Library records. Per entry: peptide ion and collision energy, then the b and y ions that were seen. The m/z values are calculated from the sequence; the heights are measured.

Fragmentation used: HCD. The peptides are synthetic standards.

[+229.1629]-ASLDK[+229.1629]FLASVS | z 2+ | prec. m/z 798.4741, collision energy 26
301.207	6	b(1)
363.187	2	y(4)
388.239	2	b(2)
487.308	5	b(5)++
501.323	2	b(3)
560.842	9	b(6)++
616.350	29	b(4)
617.384	37	b(7)++
652.903	60	b(8)++
696.419	75	b(9)++
745.953	100	b(10)++
980.598	28	y(7)
1095.625	5	y(8)
1208.709	2	y(9)
1233.761	2	b(7)
1295.741	8	y(10)

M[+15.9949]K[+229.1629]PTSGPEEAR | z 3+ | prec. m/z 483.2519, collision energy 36
175.119	64	y(1)
246.156	32	y(2)
253.154	5	b(2)++
301.151	26	y(5)++
301.680	5	b(3)++
375.199	15	y(3)
472.228	13	y(9)++
504.241	10	y(4)
505.301	96	b(2)
601.294	49	y(5)
650.857	10	y(10)++
658.315	58	y(6)
745.348	100	y(7)
846.395	69	y(8)
943.448	70	y(9)

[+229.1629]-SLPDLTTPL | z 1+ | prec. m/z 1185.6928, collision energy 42
229.155	10	y(2)
317.202	100	b(1)
430.286	40	b(2)
527.339	2	b(3)
642.366	58	b(4)
755.450	7	b(5)
856.498	2	b(6)

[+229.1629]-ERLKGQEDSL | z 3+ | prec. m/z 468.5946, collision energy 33
132.102	22	y(1)
219.134	14	y(2)
378.750	12	b(4)++
407.261	5	b(5)++
471.290	21	b(6)++
535.811	20	b(7)++
593.325	100	b(8)++
636.841	44	b(9)++

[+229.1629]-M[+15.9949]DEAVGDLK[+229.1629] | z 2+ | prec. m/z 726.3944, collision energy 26
376.276	16	y(1)
377.206	10	b(1)
489.360	100	y(2)
492.233	23	b(2)
604.387	4	y(3)
621.275	11	b(3)
661.408	23	y(4)
692.312	8	b(4)
760.477	10	y(5)
791.381	11	b(5)
831.514	11	y(6)
960.556	16	y(7)
963.429	36	b(7)
1075.583	8	y(8)
1076.513	5	b(8)

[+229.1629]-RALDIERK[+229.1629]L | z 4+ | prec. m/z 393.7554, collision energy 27
132.102	5	y(1)
193.639	10	b(1)++
229.158	3	b(2)++
285.700	3	b(3)++
323.234	17	y(3)++
343.213	100	b(4)++
361.887	14	b(7)+++
387.755	25	y(4)++
396.250	2	y(8)+++
399.755	21	b(5)++
444.297	96	y(5)++
464.277	28	b(6)++
489.360	14	y(2)
501.811	65	y(6)++
542.327	2	b(7)++
558.353	13	y(7)++
593.871	11	y(8)++

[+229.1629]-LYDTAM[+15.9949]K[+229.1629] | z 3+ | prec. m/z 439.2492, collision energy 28
262.159	25	y(2)++
297.678	37	y(3)++
348.202	15	y(4)++
376.276	72	y(1)
405.715	5	y(5)++
506.318	62	b(2)
523.311	100	y(2)
594.348	52	y(3)
621.345	44	b(3)
695.396	4	y(4)
722.392	13	b(4)
793.429	6	b(5)
810.423	3	y(5)